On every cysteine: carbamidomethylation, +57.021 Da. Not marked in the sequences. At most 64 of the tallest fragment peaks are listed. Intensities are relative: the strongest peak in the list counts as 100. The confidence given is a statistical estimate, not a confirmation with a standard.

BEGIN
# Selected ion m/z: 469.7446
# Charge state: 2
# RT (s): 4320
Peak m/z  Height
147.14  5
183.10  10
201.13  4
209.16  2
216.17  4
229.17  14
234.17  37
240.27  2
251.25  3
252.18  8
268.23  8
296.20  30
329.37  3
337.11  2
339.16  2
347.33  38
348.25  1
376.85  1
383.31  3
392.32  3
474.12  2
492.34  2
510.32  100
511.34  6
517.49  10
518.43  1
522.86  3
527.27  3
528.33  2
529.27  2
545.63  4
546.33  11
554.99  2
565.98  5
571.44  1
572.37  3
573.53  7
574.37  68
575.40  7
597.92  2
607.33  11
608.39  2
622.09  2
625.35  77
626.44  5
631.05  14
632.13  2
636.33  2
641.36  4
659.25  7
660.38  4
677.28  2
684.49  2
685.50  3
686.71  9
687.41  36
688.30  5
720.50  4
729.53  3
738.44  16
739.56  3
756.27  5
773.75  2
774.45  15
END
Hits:
1. EALDYISK	very strong
PTMs: none
Chemical formula: C42H67N9O15
Calculated mass: 937.4757 Da
Error: -1.1 ppm
Intensity explained: 74%
Protein's organism: Bdellovibrio bacteriovorus
Neutral mass: 937.475 Da
Marked peaks: 147.14 -> y1 | 234.17 -> y2 | 347.33 -> y3 | 510.32 -> y4 | 625.35 -> y5 | 738.44 -> y6 | 201.13 -> b2 | 216.17 -> y2-H2O | 492.34 -> y4-H2O | 607.33 -> y5-H2O | 720.50 -> y6-H2O | 183.10 -> b2-H2O | 296.20 -> b3-H2O | 574.37 -> b5-H2O | 687.41 -> b6-H2O | 774.45 -> b7-H2O | 511.34 -> y4 13C | 575.40 -> b5-H2O 13C | 626.44 -> y5 13C | 688.30 -> b6-H2O 13C | 739.56 -> y6 13C

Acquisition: Sample conditions: organism: Bdellovibrio bacteriovorus; material: cells; extract: sucrose gradient top fraction (soluble cytosolic proteins); method: LTQ Orbitrap Velos, CID, 120 min stepped gradient. Protease: trypsin. Precursor fragmentation: CID. Fragment tolerance: 0.5 m/z.